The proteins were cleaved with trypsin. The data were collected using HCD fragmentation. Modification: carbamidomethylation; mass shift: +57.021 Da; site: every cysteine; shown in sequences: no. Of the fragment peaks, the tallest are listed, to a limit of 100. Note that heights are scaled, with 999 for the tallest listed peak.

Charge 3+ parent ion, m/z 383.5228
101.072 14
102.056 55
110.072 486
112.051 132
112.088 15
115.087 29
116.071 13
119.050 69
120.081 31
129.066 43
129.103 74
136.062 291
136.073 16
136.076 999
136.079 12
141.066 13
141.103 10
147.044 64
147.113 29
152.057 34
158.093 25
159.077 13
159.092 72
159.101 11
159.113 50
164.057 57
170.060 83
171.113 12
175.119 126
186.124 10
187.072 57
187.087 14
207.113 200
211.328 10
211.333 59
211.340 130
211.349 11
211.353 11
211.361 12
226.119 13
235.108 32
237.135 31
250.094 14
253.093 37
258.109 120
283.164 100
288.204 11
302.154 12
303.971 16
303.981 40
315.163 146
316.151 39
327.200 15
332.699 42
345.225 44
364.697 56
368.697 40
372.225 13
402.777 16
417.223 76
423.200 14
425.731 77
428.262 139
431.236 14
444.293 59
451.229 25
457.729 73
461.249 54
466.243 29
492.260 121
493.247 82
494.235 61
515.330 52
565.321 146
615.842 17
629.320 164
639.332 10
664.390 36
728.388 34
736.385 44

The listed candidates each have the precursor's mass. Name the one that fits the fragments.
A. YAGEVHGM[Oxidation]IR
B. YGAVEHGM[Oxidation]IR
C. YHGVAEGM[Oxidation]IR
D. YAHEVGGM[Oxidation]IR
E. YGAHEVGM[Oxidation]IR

Candidate A.

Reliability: very high
Ion assignments: 175.119 [y1], 288.204 [y2], 492.260 [y4], 629.320 [y5], 315.163 [y5^2+], 728.388 [y6], 364.697 [y6^2+], 457.729 [y8^2+], 493.247 [y9^2+], 235.108 [b2], 158.093 [y1-17], 428.262 [y4-64], 565.321 [y5-64], 283.164 [y5-64^2+], 664.390 [y6-64], 332.699 [y6-64^2+], 425.731 [y8-64^2+], 461.249 [y9-64^2+], 207.113 [a2], 101.072 [internal AG-28], 129.066 [internal AG], 159.077 [internal GE-28], 187.072 [internal GE], 237.135 [internal VH], 258.109 [internal AGE], 423.200 [internal GEVH], 102.056 [imm. E], 110.072 [imm. H], 112.088 [imm. R-17], 136.076 [imm. Y]
Apparently also in the isolation window: HDLQHAVVAR (3+), giving 253.093 [b2], 345.225 [y3], 444.293 [y4], 494.235 [b4], 515.330 [y5]